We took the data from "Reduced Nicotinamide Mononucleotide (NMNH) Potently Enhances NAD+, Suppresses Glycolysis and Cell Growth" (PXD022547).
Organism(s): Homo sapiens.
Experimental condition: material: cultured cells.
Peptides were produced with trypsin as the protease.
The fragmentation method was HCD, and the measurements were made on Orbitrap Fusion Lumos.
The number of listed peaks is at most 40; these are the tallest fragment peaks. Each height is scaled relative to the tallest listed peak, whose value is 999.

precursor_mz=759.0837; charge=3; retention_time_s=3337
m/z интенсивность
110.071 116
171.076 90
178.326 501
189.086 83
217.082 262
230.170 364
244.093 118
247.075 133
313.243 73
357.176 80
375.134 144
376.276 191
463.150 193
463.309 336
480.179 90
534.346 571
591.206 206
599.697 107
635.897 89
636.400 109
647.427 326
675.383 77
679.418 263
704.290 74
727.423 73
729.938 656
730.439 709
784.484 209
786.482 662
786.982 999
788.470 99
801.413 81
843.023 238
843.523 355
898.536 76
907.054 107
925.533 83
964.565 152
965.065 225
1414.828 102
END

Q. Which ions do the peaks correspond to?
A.
110.07	immonium H
189.09	a(2)
217.08	b(2)
230.17	whole tag
244.09	int. DQ
247.08	int. DM
357.18	int. DQI
375.13	int. MDQ
376.28	y(1)
463.15	b(4)
463.31	y(2)
534.35	y(3)
591.21	b(5)
635.90	y(7)²⁺
636.40	y(7)²⁺ M+1
647.43	y(4)
675.38	int. TSK[+229.1629]E
679.42	y(8)²⁺
704.29	b(6)
729.94	y(9)²⁺
730.44	y(9)²⁺ M+1
784.48	y(5)
786.48	y(10)²⁺
786.98	y(10)²⁺ M+1
843.02	y(11)²⁺
843.52	y(11)²⁺ M+1
898.54	y(12)-NH3²⁺
907.05	y(12)²⁺
964.57	y(13)²⁺
965.07	y(13)²⁺ M+1

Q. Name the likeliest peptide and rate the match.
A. TDMDQIITSK[+229.1629]EHLASK[+229.1629]
How sure: 0.99

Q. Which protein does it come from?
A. Protein Niban 2 (NIBAN2, Q96TA1), residues 307 to 322.

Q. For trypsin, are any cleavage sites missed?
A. The chain stayed uncut after K10, which makes 1.

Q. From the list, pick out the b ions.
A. b2, b4, b5 and b6.

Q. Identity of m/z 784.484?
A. What appears at m/z 784.484 is y(5), namely the last 5 residues (HLASK), charge 1+.